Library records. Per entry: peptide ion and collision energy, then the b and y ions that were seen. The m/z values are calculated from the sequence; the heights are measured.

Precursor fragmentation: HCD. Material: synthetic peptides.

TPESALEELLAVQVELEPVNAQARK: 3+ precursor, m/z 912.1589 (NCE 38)
147.113 2 y1
199.108 12 b2
303.214 3 y2
328.150 7 b3
344.198 1 y6(2+)
374.251 4 y3
415.182 5 b4
442.259 13 y8(2+)
486.219 9 b5
502.310 5 y4
506.780 1 y9(2+)
573.347 8 y5
599.304 10 b6
627.844 2 y11(2+)
687.390 17 y6
728.346 10 b7
741.407 2 y13(2+)
786.458 7 y7
857.389 33 b8
883.511 100 y8
970.473 34 b9
1012.553 28 y9
1083.557 10 b10
1125.637 24 y10
1154.594 12 b11
1253.662 2 b12
1254.680 30 y11
1353.749 21 y12
1481.807 15 y13
1580.875 6 y14
1651.913 5 y15
1764.997 1 y16

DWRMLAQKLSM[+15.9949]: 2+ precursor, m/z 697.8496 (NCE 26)
166.053 13 y1
253.085 22 y2
302.114 1 b2
366.169 11 y3
458.215 3 b3
494.264 7 y4
515.269 3 b8(2+)
547.296 2 y9(2+)
571.811 28 b9(2+)
589.255 1 b4
615.327 23 b10(2+)
622.323 4 y5
640.336 100 y10(2+)
693.360 5 y6
702.339 7 b5
773.376 7 b6
806.444 1 y7
901.435 13 b7
937.485 2 y8
1029.530 11 b8
1142.614 8 b9
1229.646 2 b10

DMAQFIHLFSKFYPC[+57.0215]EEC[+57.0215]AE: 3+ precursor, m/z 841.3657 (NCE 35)
148.060 100 y1
219.098 42 y2
247.075 54 b2
318.112 21 b3
379.128 18 y3
446.170 20 b4
508.171 1 y4
593.239 26 b5
637.213 2 y5
706.323 9 b6
733.368 7 b12(2+)
814.900 6 b13(2+)
843.382 22 b7
863.427 2 b14(2+)
894.297 20 y7
943.442 2 b15(2+)
956.466 21 b8
1007.963 3 b16(2+)
1072.484 3 b17(2+)
1103.534 20 b9
1138.511 3 y18(2+)
1190.566 8 b10
1318.661 3 b11
1465.730 2 b12
1628.793 2 b13

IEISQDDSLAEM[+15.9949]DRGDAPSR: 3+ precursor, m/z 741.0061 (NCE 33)
175.119 7 y1
243.134 100 b2
356.218 7 b3
359.204 5 y3
379.699 8 y7(2+)
430.241 59 y4
437.212 1 y8(2+)
443.250 3 b4
510.730 5 y9(2+)
545.268 1 y5
575.251 5 y10(2+)
602.289 4 y6
610.770 14 y11(2+)
667.312 6 y12(2+)
710.828 27 y13(2+)
758.390 7 y7
768.341 21 y14(2+)
825.855 29 y15(2+)
873.417 1 y8
889.884 14 y16(2+)
933.400 57 y17(2+)
989.942 28 y18(2+)
1054.464 7 y19(2+)

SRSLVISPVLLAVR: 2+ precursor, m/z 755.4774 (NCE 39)
175.119 100 y1
244.140 27 b2
274.187 9 y2
331.172 12 b3
345.224 9 y3
372.224 5 b7(2+)
420.751 21 b8(2+)
444.257 8 b4
458.309 8 y4
470.285 13 b9(2+)
484.319 3 y9(2+)
526.827 15 b10(2+)
543.325 14 b5
571.393 6 y5
583.369 4 b11(2+)
656.409 13 b6
670.461 4 y6
711.961 3 y13(2+)
743.441 29 b7
767.514 41 y7
854.546 60 y8
939.562 52 b9
967.630 65 y9
1052.646 32 b10
1066.698 33 y10
1165.730 6 b11
1179.782 17 y11
1236.767 15 b12
1266.814 37 y12
1335.836 7 b13

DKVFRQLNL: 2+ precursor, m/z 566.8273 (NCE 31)
132.102 17 y1
244.129 37 b2
246.145 9 y2
343.198 17 b3
501.280 11 b8(2+)
509.314 13 y8(2+)
774.426 10 b6
790.457 71 y6
887.510 24 b7
889.525 100 y7

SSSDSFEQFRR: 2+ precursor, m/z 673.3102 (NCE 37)
175.071 32 b2
175.119 56 y1
262.103 3 b3
331.220 1 y2
368.198 4 y5(2+)
377.130 10 b4
441.733 4 y6(2+)
464.162 2 b5
478.288 3 y3
485.249 100 y7(2+)
542.762 5 y8(2+)
586.278 8 y9(2+)
606.347 4 y4
629.794 8 y10(2+)
735.390 3 y5
882.458 2 y6
969.490 2 y7
1084.517 1 y8
1171.501 6 b10

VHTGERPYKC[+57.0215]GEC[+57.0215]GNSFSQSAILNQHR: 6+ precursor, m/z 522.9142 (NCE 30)
175.119 31 y1
237.135 75 b2
277.643 3 y4(2+)
312.178 26 y2
334.185 19 y5(2+)
338.182 10 b3
390.727 29 y6(2+)
426.246 19 y7(2+)
429.208 3 b11(3+)
440.236 18 y3
469.762 56 y8(2+)
524.246 2 b5
533.791 8 y9(2+)
544.573 8 b14(3+)
554.279 82 y4
577.307 32 y10(2+)
582.588 16 b15(3+)
611.598 20 b16(3+)
667.363 100 y5
707.830 8 b12(2+)
780.448 33 y6
816.356 3 b14(2+)
851.485 16 y7
873.378 6 b15(2+)
916.894 7 b16(2+)
938.517 25 y8

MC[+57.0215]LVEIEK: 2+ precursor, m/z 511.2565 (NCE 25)
147.113 6 y1
276.155 6 y2
292.078 59 b2
365.721 1 y6(2+)
389.239 7 y3
405.162 14 b3
445.736 23 y7(2+)
504.231 3 b4
518.282 15 y4
617.350 36 y5
633.273 3 b5
730.435 100 y6
746.358 2 b6
875.400 1 b7
890.465 51 y7